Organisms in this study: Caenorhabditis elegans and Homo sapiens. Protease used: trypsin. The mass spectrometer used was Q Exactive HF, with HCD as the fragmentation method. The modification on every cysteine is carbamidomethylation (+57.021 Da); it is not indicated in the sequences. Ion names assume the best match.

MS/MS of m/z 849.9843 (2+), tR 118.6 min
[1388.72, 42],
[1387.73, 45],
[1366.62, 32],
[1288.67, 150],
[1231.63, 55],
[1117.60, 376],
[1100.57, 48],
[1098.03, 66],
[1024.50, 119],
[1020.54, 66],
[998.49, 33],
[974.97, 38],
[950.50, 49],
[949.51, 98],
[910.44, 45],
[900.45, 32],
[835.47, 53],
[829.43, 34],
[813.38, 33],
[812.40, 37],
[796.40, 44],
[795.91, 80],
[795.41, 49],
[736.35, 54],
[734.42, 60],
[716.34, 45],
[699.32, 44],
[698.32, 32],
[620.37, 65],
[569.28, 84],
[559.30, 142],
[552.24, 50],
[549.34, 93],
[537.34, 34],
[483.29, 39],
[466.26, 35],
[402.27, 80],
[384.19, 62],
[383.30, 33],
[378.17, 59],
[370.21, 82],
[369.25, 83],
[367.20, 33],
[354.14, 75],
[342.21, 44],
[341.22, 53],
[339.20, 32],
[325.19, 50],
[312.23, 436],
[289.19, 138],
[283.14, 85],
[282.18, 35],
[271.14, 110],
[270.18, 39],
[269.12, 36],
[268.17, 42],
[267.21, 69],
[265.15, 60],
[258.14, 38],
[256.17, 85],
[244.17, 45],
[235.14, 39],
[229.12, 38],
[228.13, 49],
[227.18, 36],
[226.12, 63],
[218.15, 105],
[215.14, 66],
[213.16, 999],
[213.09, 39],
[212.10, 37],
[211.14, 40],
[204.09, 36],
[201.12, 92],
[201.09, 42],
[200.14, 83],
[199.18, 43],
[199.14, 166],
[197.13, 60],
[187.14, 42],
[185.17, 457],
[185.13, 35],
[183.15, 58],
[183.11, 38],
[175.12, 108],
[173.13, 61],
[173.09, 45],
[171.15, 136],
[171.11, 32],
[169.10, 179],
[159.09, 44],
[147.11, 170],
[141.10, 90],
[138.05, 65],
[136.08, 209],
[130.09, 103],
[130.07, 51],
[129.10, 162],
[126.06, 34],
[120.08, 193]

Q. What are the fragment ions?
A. 213.16: b2 | 185.17: a2 | 312.23: b3 | 1117.60: y11 | 120.08: immonium F | 169.10: internal PA | 147.11: y1 | 199.14: internal VV | 129.10: y1-H2O | 1288.67: y13 | 559.30: y11²⁺ | 289.19: y3 | 171.15: internal VV-CO | 271.14: internal VGN | 218.15: y2 | 130.09: y1-NH3 | 949.51: y9 | 549.34: y5 | 201.12: y2-NH3 | 141.10: internal PA-CO | 256.17: internal VVG | 283.14: internal NPA | 200.14: y2-H2O | 369.25: internal IVVG | 370.21: internal VVGN | 402.27: y4 | 1020.54: y10 | 620.37: y6 | 384.19: internal PANT | 734.42: y7 | 835.47: y8 | 1100.57: y11-NH3 | 1387.73: y14 | 212.10: internal NP | 269.12: internal GNP | 185.13: internal IA

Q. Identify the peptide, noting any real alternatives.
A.
  VIVVGNPANTNAFIAAK	0.99

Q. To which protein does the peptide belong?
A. Malate dehydrogenase, cytoplasmic (mdh-1, Q9UAV5, Caenorhabditis elegans), residues 126 to 142.